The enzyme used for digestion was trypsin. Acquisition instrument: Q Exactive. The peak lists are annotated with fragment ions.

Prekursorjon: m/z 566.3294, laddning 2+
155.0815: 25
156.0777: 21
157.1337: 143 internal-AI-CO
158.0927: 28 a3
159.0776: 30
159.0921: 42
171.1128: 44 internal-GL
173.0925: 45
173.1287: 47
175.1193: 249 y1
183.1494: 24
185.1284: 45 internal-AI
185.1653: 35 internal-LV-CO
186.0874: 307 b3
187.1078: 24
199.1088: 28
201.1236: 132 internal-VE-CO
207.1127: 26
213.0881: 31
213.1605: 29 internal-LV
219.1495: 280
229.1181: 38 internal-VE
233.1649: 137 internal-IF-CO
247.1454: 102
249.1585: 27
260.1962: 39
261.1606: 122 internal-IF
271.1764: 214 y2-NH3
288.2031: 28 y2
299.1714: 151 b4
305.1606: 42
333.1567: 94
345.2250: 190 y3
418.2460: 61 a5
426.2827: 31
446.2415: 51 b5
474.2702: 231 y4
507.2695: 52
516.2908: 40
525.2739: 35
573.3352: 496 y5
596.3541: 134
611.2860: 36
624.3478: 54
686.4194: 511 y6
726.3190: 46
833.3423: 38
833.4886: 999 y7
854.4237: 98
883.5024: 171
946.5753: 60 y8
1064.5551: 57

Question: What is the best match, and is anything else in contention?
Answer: GGAIFLVEGLR
ID confidence: confident, 99%